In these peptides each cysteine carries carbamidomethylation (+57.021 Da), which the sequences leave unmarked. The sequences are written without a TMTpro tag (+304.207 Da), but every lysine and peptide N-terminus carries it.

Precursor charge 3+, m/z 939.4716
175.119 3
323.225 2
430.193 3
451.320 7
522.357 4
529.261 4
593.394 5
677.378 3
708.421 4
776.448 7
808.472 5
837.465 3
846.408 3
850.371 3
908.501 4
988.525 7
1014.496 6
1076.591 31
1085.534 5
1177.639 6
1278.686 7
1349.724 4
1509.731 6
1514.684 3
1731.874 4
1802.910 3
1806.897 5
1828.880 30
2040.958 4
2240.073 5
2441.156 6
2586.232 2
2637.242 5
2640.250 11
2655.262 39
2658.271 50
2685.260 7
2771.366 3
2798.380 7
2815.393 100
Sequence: AAETVPDLPSPPTEAPAPASNTSNR and a sodium ion in place of a proton (+21.982 Da), position not fixed by the fragments - weak
Identified fragments:
  175.119 y1
  677.378 b4
  776.448 b5
  846.408 y8
  1014.496 y10
  1085.534 y11
  1509.731 y15
  1731.874 b14
  1802.910 b15
  1806.897 y18
  2040.958 y20
  2441.156 y24

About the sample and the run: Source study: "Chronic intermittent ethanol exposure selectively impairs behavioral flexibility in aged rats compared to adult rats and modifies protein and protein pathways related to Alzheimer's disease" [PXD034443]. This sample is of Rattus norvegicus origin. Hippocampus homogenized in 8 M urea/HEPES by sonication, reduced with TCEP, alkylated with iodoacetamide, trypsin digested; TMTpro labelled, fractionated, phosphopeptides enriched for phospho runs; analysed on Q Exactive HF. Experimental condition: material: hippocampus; time: aged (70 weeks old at start); tmt mix: ethanol gavage and water gavage rats; fraction: 13. Peptides were produced with trypsin as the protease. Analysis was carried out on Q Exactive HF.